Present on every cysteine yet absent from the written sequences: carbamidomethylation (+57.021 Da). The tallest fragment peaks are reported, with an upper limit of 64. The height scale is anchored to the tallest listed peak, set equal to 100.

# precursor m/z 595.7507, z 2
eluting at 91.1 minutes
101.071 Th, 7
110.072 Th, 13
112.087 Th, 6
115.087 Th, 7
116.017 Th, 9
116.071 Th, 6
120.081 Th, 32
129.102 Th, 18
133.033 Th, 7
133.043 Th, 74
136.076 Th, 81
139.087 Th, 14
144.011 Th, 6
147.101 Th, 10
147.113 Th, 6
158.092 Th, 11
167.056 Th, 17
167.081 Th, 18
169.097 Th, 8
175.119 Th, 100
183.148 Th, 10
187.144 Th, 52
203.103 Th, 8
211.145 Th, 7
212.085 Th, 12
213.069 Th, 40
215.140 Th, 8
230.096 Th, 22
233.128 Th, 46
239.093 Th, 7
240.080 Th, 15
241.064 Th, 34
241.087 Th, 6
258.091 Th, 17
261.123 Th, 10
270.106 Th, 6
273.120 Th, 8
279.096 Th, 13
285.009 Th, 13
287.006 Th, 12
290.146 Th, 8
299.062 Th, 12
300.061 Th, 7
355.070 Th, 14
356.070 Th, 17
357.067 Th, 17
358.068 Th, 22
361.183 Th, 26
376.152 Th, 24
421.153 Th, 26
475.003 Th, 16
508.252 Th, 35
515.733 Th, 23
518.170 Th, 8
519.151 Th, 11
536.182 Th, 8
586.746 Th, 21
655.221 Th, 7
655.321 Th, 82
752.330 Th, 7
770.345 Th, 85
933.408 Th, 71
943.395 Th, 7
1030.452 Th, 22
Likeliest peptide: CPYDFFADR
Confidence: very strong, 99%
Mods: only the fixed ones; Theoretical neutral mass: 1189.4862 Da; Share of listed intensity explained: 64%; Bonds covered: 8 of 8; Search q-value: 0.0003
Peak annotations:
175.119 y(1)
290.146 y(2)
361.183 y(3)
508.252 y(4)
655.321 y(5)
770.345 y(6)
933.408 y(7)
1030.452 y(8)
515.733 y(8)++
258.091 b(2)
421.153 b(3)
536.182 b(4)
158.092 y(1)-NH3
273.120 y(2)-NH3
752.330 y(6)-H2O
240.080 b(2)-H2O
518.170 b(4)-H2O
133.043 a(1)
230.096 a(2)
586.746 parent-H2O++
233.128 int(PY-CO)
261.123 int(PY)
279.096 int(YD)
376.152 int(PYD)
112.087 imm. R-NH3
120.081 imm. F
136.076 imm. Y

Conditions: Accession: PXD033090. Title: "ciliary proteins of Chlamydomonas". The sample analysed here came from Chlamydomonas reinhardtii. Recorded for this sample: strain: 21gr (CC-1690, mt+); genotype: wild type; material: cilia. Digestion enzyme: trypsin. Spectra from Q Exactive HF, fragmentation method HCD.